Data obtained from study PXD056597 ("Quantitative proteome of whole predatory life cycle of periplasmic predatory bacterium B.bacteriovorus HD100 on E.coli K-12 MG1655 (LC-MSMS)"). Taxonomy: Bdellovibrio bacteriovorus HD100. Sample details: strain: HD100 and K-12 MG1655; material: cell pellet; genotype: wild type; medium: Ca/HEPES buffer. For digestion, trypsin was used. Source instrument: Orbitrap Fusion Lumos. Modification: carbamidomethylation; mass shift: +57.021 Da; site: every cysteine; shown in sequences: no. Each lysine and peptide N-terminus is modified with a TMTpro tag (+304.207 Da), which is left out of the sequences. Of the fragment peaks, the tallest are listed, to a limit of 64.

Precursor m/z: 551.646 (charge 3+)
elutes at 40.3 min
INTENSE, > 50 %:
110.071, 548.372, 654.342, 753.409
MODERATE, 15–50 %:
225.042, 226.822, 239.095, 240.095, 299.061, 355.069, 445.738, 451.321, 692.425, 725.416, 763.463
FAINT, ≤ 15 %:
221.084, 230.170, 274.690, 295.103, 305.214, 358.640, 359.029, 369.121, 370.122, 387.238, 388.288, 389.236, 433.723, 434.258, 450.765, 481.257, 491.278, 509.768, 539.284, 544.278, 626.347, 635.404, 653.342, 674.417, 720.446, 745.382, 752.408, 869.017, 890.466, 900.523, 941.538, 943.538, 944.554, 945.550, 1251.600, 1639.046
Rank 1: EGYVHAGSPK
Confidence in the match: secure, 99%
Modified residues: only the fixed ones
Formula: C62[13C]14H119N15[15N]4O21
Calculated mass: 1651.9179 Da
Matched intensity: 61%
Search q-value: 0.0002
Explained peaks:
451.32 → y1
548.37 → y2
274.69 → y2²⁺
635.40 → y3
692.43 → y4
763.46 → y5
900.52 → y6
450.77 → y6²⁺
434.26 → b1
491.28 → b2
654.34 → b3
753.41 → b4
890.47 → b5
445.74 → b5²⁺
481.26 → b6²⁺
509.77 → b7²⁺
674.42 → y4-H2O
544.28 → b8-H2O²⁺
626.35 → a3
725.42 → a4
110.07 → immonium H
305.21 → tag ion